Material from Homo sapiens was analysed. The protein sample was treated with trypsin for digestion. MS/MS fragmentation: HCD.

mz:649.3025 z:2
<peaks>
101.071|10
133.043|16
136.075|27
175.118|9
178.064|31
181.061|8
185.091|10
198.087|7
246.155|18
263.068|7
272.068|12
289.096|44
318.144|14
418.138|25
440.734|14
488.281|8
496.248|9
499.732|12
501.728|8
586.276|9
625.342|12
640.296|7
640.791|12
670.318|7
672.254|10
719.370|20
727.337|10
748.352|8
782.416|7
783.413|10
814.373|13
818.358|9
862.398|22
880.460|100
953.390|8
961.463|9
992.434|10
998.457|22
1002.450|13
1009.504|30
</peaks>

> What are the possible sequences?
{"C(+57.02)QEPSAHLEAR": "very strong"}

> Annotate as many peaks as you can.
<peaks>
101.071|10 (imm(Q))
133.043|16 (a1+)
136.075|27 (?)
175.118|9 (y1+)
178.064|31 (?)
181.061|8 (?)
185.091|10 (internal PS)
198.087|7 (?)
246.155|18 (y2+)
263.068|7 (?)
272.068|12 (b2-NH3+)
289.096|44 (b2+)
318.144|14 (?)
418.138|25 (b3+)
440.734|14 (y8++)
488.281|8 (y4+)
496.248|9 (y9-H2O++)
499.732|12 (?)
501.728|8 (?)
586.276|9 (?)
625.342|12 (y5+)
640.296|7 (precursor-H2O++)
640.791|12 (precursor-NH3++)
670.318|7 (?)
672.254|10 (?)
719.370|20 (?)
727.337|10 (?)
748.352|8 (?)
782.416|7 (?)
783.413|10 (y7+)
814.373|13 (?)
818.358|9 (?)
862.398|22 (?)
880.460|100 (y8+)
953.390|8 (?)
961.463|9 (?)
992.434|10 (?)
998.457|22 (?)
1002.450|13 (?)
1009.504|30 (y9+)
</peaks>

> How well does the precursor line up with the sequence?
By calculation the m/z is 649.3013, which means an error of +1.8 ppm.